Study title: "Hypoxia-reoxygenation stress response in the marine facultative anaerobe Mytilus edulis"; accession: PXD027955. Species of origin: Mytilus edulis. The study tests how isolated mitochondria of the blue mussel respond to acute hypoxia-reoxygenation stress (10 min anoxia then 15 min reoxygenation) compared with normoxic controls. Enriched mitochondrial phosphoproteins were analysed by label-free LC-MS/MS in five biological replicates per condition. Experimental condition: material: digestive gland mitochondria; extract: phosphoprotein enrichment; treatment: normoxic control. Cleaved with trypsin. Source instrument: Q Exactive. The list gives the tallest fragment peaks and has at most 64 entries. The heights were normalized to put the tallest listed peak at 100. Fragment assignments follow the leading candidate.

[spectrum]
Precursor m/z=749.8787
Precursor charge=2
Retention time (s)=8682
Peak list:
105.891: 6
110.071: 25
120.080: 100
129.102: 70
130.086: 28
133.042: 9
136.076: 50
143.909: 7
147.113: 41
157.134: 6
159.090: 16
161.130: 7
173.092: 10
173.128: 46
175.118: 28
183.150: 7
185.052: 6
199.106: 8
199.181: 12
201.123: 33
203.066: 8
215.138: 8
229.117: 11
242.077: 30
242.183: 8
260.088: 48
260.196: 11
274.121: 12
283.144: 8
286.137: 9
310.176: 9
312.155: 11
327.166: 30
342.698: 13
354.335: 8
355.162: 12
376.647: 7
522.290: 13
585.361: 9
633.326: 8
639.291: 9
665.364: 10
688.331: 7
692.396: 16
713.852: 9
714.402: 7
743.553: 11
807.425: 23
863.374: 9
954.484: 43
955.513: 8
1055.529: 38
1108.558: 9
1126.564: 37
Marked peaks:
  147.113 y1
  260.196 y2
  522.290 y4
  692.396 y6
  807.425 y7
  954.484 y8
  1055.529 y9
  1126.564 y10
  260.088 b3
  129.102 y1-18
  130.086 y1-17
  242.183 y2-18
  1108.558 y10-18
  242.077 b3-18
  355.162 b4-18
  173.092 internal AT
  173.128 internal SL-28
  201.123 internal SL
  203.066 internal DS
  229.117 internal DL
  286.137 internal DGL
  120.080 immonium F
Interpretation: GDSLATFDGLFDLK (prob. 0.90)
PTMs: none
Elemental formula: C68H103N15O23
Monoisotopic mass: 1497.7351 Da
Share of listed intensity explained: 63%
Bond coverage: 9 of 13
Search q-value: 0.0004
Observed mass: 1497.743 Da